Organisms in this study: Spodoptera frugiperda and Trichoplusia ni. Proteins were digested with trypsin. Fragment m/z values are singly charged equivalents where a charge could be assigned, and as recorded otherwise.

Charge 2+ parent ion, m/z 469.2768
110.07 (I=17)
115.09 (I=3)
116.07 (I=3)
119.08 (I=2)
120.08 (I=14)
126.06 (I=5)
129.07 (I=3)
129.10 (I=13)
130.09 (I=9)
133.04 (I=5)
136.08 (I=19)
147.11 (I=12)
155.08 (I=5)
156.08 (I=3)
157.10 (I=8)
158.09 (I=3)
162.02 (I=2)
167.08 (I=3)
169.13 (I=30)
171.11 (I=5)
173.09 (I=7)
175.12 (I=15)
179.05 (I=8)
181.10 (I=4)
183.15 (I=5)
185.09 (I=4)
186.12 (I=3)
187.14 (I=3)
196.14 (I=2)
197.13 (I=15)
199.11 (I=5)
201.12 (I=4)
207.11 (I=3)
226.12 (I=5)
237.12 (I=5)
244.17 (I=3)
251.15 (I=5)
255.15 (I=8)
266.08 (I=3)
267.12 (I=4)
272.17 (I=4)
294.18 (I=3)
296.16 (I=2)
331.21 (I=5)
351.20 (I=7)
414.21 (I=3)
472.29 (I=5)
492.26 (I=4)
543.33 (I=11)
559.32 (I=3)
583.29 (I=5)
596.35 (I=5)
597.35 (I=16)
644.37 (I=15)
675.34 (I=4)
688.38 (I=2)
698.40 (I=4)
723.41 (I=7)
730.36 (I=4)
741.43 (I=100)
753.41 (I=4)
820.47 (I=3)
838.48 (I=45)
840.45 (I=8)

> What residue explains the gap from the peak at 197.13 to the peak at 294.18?
Observed 97.05, residue mass 97.05, matched to proline (P).

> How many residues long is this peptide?
9 residues.

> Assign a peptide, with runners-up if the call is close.
* VPPTASLPR (prob. 0.99)

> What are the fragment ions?
155.08 -> TA-H2O internal, 158.09 -> y1-NH3, 169.13 -> a2, 171.11 -> PT-CO internal, 173.09 -> TA internal, 175.12 -> y1, 181.10 -> PT-H2O internal, 197.13 -> b2, 199.11 -> PT internal, 201.12 -> SL internal, 255.15 -> y2-NH3, 272.17 -> y2, 294.18 -> b3, 296.16 -> PPT internal, 472.29 -> y4, 543.33 -> y5, 644.37 -> y6, 723.41 -> y7-H2O, 741.43 -> y7, 820.47 -> y8-H2O, 838.48 -> y8